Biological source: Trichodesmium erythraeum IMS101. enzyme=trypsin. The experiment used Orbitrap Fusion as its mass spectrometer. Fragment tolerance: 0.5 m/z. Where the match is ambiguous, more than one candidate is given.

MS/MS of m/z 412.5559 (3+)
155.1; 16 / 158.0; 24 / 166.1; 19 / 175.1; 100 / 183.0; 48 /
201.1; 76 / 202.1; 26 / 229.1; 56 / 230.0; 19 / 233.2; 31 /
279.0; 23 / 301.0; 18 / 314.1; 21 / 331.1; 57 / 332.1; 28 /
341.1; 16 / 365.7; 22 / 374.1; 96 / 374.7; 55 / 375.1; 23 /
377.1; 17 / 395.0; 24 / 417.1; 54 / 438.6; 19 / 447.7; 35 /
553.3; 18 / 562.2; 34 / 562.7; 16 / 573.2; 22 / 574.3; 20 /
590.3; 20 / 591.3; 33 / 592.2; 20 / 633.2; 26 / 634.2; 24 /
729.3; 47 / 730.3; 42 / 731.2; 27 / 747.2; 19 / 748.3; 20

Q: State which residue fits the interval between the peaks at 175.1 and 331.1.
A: Gap of 156.0 observed, consistent with residue mass 156.1 for arginine (R).

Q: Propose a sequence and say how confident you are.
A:
* LDLFPGFDRR 0.99

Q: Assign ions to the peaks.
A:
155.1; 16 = ? / 158.0; 24 = y1-NH3 / 166.1; 19 = y2(2+) / 175.1; 100 = y1 / 183.0; 48 = ? /
201.1; 76 = a2 / 202.1; 26 = ? / 229.1; 56 = b2 / 230.0; 19 = ? / 233.2; 31 = ? /
279.0; 23 = ? / 301.0; 18 = ? / 314.1; 21 = a3 or y2-NH3 / 331.1; 57 = y2 / 332.1; 28 = ? /
341.1; 16 = ? / 365.7; 22 = ? / 374.1; 96 = y6(2+) / 374.7; 55 = ? / 375.1; 23 = ? /
377.1; 17 = ? / 395.0; 24 = ? / 417.1; 54 = ? / 438.6; 19 = ? / 447.7; 35 = y7(2+) /
553.3; 18 = ? / 562.2; 34 = y9(2+) / 562.7; 16 = ? / 573.2; 22 = ? / 574.3; 20 = ? /
590.3; 20 = ? / 591.3; 33 = ? / 592.2; 20 = ? / 633.2; 26 = ? / 634.2; 24 = ? /
729.3; 47 = ? / 730.3; 42 = ? / 731.2; 27 = ? / 747.2; 19 = y6 / 748.3; 20 = ?

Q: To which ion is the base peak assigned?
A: The ion y1 accounts for m/z 175.1: the last residue (R), charge 1+.

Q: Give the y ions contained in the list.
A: y1, y2, y6, y7 and y9.

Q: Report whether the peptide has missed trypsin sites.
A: Yes: after R9 (1 in all).

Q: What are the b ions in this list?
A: b2.